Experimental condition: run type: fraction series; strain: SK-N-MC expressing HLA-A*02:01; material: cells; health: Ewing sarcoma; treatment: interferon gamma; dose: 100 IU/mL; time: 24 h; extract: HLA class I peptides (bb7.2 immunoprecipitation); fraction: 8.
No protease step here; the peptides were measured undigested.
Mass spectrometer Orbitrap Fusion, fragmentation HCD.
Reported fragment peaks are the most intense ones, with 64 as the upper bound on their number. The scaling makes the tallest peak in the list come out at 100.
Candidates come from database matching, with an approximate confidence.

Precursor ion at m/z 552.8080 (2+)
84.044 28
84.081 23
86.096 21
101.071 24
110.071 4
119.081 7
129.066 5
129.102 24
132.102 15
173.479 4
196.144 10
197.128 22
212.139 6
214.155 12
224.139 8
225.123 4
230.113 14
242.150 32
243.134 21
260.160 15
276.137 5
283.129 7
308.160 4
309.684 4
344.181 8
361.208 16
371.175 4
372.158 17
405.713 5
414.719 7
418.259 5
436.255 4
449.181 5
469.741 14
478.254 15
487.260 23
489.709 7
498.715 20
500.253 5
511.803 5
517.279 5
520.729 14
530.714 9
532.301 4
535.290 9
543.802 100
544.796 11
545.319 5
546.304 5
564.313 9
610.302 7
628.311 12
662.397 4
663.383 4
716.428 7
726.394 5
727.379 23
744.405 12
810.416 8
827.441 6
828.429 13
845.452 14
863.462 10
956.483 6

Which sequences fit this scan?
{"QLM[Oxidation]KQVTQL": 0.99}

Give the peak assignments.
[(543.802, "parent-H2O++"), (242.150, "b2"), (84.044, "immonium Q-NH3"), (101.071, "a1"), (727.379, "b6-NH3"), (84.081, "immonium K-NH3"), (487.260, "b8++"), (86.096, "immonium L/I"), (243.134, "y2-NH3"), (372.158, "b3-NH3"), (361.208, "y3"), (260.160, "y2"), (132.102, "y1"), (478.254, "b8-H2O++"), (230.113, "int TQ"), (845.452, "b7"), (828.429, "b7-NH3"), (628.311, "b5-NH3"), (214.155, "a2"), (744.405, "b6"), (863.462, "y7"), (224.139, "b2-H2O"), (344.181, "y3-NH3"), (414.719, "b7-NH3++"), (716.428, "y6"), (956.483, "b8-NH3"), (827.441, "b7-H2O"), (517.279, "b4"), (276.137, "int M[Oxidation]K"), (500.253, "b4-NH3"), (726.394, "b6-H2O"), (225.123, "b2-NH3"), (371.175, "b3-H2O")]

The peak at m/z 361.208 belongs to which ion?
m/z 361.208 is assigned as y3, that is, the last 3 residues (TQL), charge 1+.